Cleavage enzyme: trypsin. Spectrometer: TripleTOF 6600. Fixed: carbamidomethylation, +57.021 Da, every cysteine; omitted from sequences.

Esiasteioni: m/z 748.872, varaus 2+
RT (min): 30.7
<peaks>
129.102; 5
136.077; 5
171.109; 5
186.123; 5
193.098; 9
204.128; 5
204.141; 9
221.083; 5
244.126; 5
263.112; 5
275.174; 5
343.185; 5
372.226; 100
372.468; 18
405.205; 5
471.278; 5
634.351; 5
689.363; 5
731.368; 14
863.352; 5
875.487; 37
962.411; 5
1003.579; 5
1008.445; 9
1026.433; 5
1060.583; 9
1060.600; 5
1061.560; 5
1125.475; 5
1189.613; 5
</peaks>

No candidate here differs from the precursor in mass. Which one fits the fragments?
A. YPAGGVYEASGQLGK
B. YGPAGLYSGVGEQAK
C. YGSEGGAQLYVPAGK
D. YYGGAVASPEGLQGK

C, that is, YGSEGGAQLYVPAGK. Count of matched b and y ions: 1 for A, 0 for B, 10 for C and 1 for D.

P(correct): 0.99
Peak annotations: 129.102 -> y1-H2O | 136.077 -> immonium Y | 186.123 -> y2-H2O | 193.098 -> a2 | 204.128 -> y2 | 221.083 -> b2 | 275.174 -> y3 | 372.226 -> y4 | 405.205 -> int QLY | 471.278 -> y5 | 634.351 -> y6 | 863.352 -> b9 | 875.487 -> y8 | 1003.579 -> y10 | 1008.445 -> b10-H2O | 1026.433 -> b10 | 1060.583 -> y11 | 1125.475 -> b11 | 1189.613 -> y12